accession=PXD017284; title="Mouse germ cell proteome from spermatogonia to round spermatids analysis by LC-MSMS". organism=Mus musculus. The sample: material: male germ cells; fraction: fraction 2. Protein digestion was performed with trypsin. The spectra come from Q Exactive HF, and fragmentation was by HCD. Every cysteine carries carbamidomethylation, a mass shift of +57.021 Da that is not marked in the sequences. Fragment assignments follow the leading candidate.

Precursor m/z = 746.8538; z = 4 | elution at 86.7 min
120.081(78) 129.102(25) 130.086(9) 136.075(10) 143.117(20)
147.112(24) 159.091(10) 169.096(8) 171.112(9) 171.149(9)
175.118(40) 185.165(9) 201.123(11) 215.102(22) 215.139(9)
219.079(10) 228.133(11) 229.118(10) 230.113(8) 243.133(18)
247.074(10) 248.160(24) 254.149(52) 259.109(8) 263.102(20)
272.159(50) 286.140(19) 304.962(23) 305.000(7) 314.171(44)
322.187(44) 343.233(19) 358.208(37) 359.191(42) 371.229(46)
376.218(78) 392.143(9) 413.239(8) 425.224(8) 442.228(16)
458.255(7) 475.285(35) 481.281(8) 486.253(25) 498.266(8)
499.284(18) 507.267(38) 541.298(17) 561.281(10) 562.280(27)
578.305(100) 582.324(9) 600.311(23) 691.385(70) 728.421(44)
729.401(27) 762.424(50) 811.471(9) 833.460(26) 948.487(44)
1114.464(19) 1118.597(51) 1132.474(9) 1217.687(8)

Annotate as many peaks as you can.
y1 +R (175.118) | y2 +F (322.187) | y4 +NA (507.267) | y5 +A (578.305) | y6 +I (691.385) | y7 +A (762.424) | y8 +A (833.460) | y9 +D (948.487) | y11 +GI (1118.597) | b2 +VD (215.102) | b3 +V (314.171) | b4 +V (413.239) | b5 +Q (541.298) | b10 (1132.474) | y5-NH3 (561.281) | b10-H2O (1114.464) | internal GI-CO (143.117) | internal GI (171.112) | internal ID-CO (201.123) | internal TL (215.139) | internal MD-CO (219.079) | internal VQ (228.133) | internal ID (229.118) | internal LE (243.133) | internal MD (247.074) | internal FD (263.102) | internal GID (286.140) | internal EFD (392.143) | internal DVVQ (442.228) | F immonium (120.081)

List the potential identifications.
VDVVQMDEDTLEFDMVGIDAAIANAFR
Confidence: very high, 99%